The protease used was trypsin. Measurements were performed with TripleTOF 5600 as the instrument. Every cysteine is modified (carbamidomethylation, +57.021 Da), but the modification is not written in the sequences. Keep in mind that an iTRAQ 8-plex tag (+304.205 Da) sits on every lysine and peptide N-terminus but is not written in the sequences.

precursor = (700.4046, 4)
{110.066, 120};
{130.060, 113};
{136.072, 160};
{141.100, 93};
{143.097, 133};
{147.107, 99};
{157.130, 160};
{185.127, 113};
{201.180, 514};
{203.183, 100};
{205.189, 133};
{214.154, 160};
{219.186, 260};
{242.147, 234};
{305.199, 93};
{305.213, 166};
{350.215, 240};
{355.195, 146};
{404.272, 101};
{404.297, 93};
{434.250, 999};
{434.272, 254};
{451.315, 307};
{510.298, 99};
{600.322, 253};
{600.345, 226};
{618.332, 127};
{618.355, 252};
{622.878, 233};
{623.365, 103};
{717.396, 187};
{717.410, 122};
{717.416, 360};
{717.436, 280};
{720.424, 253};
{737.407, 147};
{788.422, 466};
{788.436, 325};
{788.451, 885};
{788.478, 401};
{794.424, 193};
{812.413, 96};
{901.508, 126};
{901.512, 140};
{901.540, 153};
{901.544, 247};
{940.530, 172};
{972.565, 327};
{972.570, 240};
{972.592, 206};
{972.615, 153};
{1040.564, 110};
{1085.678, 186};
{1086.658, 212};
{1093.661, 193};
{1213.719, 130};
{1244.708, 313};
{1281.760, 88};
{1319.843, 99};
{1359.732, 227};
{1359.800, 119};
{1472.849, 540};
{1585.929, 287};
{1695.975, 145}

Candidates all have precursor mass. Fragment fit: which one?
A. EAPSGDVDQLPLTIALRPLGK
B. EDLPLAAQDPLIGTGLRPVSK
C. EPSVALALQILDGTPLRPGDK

C: EPSVALALQILDGTPLRPGDK. Tally of matched b and y ions: 2 for A, 2 for B and 16 for C.

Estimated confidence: 99%
Peak identities: 185.13 -> internal AL, 305.21 -> intact tag, 355.20 -> internal PSVA, 434.25 -> b1, 451.32 -> y1, 600.32 -> b3-H2O, 618.33 -> b3, 622.88 -> y9++, 623.37 -> y3, 717.41 -> b4, 720.42 -> y4, 788.45 -> b5, 901.54 -> b6, 972.57 -> b7, 972.57 -> y6-NH3, 1086.66 -> y7, 1213.72 -> b9, 1244.71 -> y9, 1359.73 -> y10, 1472.85 -> y11, 1585.93 -> y12, 1695.98 -> b14-NH3